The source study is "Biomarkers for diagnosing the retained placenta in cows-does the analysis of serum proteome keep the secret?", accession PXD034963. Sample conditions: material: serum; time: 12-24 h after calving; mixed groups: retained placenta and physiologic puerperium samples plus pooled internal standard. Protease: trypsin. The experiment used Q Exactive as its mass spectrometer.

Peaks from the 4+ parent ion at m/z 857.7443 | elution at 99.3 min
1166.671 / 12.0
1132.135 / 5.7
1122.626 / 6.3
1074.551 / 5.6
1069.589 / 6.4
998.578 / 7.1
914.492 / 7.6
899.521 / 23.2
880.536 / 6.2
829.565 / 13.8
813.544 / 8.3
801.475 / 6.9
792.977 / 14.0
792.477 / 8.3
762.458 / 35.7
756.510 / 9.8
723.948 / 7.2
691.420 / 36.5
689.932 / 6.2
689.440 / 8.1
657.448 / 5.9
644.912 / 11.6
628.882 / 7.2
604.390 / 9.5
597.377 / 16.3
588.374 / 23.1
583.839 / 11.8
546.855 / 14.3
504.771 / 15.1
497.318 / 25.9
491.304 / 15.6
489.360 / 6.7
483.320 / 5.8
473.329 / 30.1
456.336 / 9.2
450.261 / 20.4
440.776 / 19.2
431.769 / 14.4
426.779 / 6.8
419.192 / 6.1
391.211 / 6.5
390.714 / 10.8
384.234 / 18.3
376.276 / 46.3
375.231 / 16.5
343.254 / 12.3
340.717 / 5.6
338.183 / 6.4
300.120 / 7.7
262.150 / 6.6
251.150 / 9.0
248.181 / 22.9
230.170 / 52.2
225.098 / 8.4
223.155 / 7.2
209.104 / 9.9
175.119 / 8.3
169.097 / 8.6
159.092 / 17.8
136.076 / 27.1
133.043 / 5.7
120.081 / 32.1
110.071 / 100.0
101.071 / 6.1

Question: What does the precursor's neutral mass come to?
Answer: 3426.948 Da, the result of (m/z minus 1.00728) times 4.

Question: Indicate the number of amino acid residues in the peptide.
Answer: 28 residues in total.

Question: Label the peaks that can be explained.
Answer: 376.276 -> y1+, 491.304 -> y2+, 604.390 -> y3+, 691.420 -> y4+, 762.458 -> y5+, 899.521 -> y6+, 450.261 -> y6++, 998.578 -> y7+, 1166.671 -> y9+, 583.839 -> y9++, 343.254 -> b1+, 456.336 -> b2+, 340.717 -> b4++, 384.234 -> b5++, 880.536 -> b6+, 440.776 -> b6++, 497.318 -> b7++, 546.855 -> b8++, 597.377 -> b9++, 689.440 -> b11++, 801.475 -> b13++, 375.231 -> b5-H2O++, 431.769 -> b6-H2O++, 588.374 -> b9-H2O++, 644.912 -> b10-H2O++, 723.948 -> b12-H2O++, 792.477 -> b13-H2O++, 1122.626 -> b19-H2O++, 169.097 -> internal PA, 209.104 -> internal HA, 223.155 -> internal HL-CO, 225.098 -> internal SH, 251.150 -> internal HL, 300.120 -> internal PSD, 338.183 -> internal LSH, 110.071 -> H immonium, 120.081 -> F immonium, 230.170 -> intact tag, 792.977 -> b13-H2O++ iso1

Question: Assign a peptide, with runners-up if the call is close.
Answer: [TMT6plex]-LLSHSLLVTLASHLPSDFTPAVHASLDK[TMT6plex] (high)